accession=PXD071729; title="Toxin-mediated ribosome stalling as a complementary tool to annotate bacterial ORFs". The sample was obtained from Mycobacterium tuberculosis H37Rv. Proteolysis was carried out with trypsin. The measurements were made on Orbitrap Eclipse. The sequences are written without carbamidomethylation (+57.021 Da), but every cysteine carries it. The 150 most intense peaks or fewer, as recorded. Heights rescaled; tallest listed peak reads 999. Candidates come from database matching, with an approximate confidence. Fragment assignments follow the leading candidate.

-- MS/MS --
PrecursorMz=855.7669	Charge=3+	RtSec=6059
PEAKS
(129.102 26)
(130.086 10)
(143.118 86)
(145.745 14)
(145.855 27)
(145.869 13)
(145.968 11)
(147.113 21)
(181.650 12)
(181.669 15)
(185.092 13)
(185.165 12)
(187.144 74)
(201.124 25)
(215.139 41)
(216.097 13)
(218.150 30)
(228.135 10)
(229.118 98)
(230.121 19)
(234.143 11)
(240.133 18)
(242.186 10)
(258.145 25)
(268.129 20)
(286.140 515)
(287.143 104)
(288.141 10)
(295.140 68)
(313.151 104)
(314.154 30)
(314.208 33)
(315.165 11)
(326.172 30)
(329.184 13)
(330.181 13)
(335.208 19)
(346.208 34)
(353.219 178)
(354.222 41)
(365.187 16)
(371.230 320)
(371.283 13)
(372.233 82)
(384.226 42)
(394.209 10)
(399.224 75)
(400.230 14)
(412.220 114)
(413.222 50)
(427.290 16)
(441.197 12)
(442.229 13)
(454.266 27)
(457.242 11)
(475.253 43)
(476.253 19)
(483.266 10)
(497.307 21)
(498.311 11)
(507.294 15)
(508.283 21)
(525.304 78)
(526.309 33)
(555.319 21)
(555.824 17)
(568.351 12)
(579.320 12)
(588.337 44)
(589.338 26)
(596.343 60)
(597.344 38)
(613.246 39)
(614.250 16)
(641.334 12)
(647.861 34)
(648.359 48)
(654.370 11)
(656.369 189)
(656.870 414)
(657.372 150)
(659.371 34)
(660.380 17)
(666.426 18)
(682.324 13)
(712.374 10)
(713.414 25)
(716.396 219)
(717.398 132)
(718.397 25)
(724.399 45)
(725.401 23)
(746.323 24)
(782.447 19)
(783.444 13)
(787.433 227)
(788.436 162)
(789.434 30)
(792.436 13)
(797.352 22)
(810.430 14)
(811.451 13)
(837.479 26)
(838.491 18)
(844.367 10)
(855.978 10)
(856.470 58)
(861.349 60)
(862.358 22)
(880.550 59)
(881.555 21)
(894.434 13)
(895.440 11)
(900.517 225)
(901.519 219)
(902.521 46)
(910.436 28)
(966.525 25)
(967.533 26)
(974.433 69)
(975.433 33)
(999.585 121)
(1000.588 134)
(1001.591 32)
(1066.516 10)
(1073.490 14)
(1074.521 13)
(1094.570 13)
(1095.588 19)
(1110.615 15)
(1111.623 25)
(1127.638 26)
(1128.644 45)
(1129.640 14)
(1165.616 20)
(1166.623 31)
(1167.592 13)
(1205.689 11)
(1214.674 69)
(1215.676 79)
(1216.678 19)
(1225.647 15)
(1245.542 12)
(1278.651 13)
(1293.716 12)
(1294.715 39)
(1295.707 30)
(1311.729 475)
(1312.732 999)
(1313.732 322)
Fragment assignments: y1 +K = 147.11, y2 +S = 234.14, y3 +M = 365.19, y6 +SM(+15.99)F = 746.32, y7 +D = 861.35, y8 +I = 974.43, y11 +GDV = 1245.54, b2 +TI = 215.14, b3 +V = 314.21, b4 +L = 427.29, b8 = 880.55, y1-H2O = 129.10, y1-NH3 = 130.09, y6-CH4SO = 682.32, y7-CH4SO = 797.35, y8-CH4SO = 910.44, b15-H2O^2 = 787.43, a2 = 187.14, y7+i = 862.36, b8+i = 881.56, y8+i = 975.43
Top hit: TIVLKPEVPLDDGDVIDSM(+15.99)FMSK
Match confidence: moderate
Other candidates: TIVLKPEVPLDDGDVIDSMFM(+15.99)SK (very low)